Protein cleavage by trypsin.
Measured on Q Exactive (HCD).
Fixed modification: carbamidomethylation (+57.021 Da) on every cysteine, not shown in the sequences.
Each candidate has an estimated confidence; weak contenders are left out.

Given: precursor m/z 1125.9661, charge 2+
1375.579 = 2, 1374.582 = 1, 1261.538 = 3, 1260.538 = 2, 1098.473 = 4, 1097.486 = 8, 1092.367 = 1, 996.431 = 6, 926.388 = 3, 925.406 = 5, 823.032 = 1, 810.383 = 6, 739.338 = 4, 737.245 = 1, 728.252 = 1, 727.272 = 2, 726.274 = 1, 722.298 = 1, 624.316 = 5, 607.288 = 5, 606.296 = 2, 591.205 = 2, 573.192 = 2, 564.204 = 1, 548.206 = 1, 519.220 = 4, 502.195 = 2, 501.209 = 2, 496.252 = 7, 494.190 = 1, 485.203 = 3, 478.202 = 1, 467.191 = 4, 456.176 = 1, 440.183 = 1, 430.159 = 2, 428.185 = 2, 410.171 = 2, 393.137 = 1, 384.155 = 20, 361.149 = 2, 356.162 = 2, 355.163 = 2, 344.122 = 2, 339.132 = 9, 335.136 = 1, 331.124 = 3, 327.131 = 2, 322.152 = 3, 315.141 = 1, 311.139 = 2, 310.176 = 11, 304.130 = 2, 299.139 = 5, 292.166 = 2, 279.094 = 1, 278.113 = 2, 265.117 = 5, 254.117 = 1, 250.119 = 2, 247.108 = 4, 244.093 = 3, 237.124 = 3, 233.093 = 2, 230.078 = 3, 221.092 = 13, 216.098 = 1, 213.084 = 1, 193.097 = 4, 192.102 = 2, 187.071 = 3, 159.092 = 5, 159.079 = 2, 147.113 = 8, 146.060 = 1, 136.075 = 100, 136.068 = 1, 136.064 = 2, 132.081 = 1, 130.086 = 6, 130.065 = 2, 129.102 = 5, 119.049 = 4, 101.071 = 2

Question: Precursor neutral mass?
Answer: The neutral mass is 2249.918 Da, from (m/z − 1.00728) × 2.

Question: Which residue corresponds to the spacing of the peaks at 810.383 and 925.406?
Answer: That is a gap of 115.023, so it matches aspartate (D) (residue mass 115.027).

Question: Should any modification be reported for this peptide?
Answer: None to report.

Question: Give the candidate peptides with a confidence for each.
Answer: YGYYTNDNYTADADQWYK, high

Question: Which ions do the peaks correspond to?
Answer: 147.11 is y1, 310.18 is y2, 496.25 is y3, 624.32 is y4, 739.34 is y5, 810.38 is y6, 925.41 is y7, 996.43 is y8, 1097.49 is y9, 1260.54 is y10, 1374.58 is y11, 221.09 is b2, 384.16 is b3, 129.10 is y1-H2O, 130.09 is y1-NH3, 292.17 is y2-H2O, 607.29 is y4-NH3, 193.10 is a2, 356.16 is a3, 187.07 is int. AD, 216.10 is int. TN, 230.08 is int. ND, 237.12 is int. YT-CO, 244.09 is int. DQ, 247.11 is int. YT-H2O, 250.12 is int. NY-CO, 265.12 is int. YT, 278.11 is int. NY, 299.14 is int. YY-CO, 327.13 is int. YY, 331.12 is int. TND, 344.12 is int. NDN, 393.14 is int. DNY, 430.16 is int. DADQ, 485.20 is int. GYYT, 494.19 is int. YTND, 501.21 is int. ADQW, 101.07 is imm. Q, 136.08 is imm. Y, 159.09 is imm. W, 1261.54 is y10 M+1, 1375.58 is y11 M+1

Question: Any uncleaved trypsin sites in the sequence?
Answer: Missed sites: 0.